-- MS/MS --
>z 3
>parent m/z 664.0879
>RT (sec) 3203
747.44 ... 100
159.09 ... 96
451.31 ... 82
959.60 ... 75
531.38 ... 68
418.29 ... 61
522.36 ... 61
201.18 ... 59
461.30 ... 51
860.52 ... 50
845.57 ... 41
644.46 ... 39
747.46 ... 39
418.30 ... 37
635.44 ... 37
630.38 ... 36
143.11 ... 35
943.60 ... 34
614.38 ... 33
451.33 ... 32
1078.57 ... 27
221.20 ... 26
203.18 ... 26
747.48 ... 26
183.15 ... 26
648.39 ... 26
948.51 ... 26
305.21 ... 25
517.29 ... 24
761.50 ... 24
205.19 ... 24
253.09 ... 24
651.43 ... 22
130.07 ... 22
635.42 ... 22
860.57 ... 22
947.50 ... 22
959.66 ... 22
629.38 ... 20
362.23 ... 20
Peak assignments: 159.09: immonium W; 305.21: cleaved tag; 418.30: b1; 522.36: y2; 531.38: b2; 635.44: y3; 747.46: b4; 845.57: y5; 860.52: b5; 959.60: b6
Peptide candidates:
#1 (+304.21)-ILTDIVWPIIAK(+304.21), 0.99
Molecular formula: C82[13C]14H160N20[15N]2O22
Mass error: -3.5 ppm
Share of listed intensity explained: 34%
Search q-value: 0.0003
Protein match: BHLH domain-containing protein (COASY, A0ABI7X255)
Protein positions: 439-450

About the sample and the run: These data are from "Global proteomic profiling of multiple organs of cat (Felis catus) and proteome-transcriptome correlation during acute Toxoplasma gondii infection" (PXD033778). Species of origin: Felis catus. Experimental condition: time: 7 days post-infection. Digestion: trypsin. The measurements were made on TripleTOF 5600.